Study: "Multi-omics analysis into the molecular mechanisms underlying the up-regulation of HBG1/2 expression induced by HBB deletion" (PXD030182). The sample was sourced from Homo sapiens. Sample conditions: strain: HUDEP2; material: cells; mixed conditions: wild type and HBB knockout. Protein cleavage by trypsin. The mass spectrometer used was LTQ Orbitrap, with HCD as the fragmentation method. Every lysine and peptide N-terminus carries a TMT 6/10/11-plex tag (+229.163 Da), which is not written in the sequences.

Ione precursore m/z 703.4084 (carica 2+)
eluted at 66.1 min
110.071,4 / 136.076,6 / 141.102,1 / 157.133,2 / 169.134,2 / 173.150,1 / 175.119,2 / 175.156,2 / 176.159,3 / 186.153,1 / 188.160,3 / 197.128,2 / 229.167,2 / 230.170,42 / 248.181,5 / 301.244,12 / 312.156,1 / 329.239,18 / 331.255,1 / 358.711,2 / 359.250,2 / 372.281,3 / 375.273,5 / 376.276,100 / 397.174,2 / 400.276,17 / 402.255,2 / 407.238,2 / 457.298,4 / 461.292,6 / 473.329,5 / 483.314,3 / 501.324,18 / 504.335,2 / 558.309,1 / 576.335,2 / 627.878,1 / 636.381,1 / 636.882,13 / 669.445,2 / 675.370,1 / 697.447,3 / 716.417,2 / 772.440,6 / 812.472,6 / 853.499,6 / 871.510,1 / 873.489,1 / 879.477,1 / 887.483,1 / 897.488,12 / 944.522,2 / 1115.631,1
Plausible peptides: {"VATPVDW(diox)K": "90%"}
Monoisotopic mass: 1404.8019 Da; Precursor error: +0.3 ppm; Explained intensity: 68%; Bond coverage: 6 of 7; Organism: Homo sapiens; Order not fixed by the main ion series: P4-V5
Assignments: [(169.134, "internal PV-28"), (197.128, "internal PV"), (230.170, "intact tag"), (301.244, "a1"), (312.156, "internal PVD"), (329.239, "b1"), (359.250, "y1-17"), (372.281, "a2"), (376.276, "y1"), (400.276, "b2"), (473.329, "a3"), (483.314, "b3-18"), (501.324, "b3"), (576.335, "y2-18"), (697.447, "b5"), (812.472, "b6"), (887.483, "y5-18")]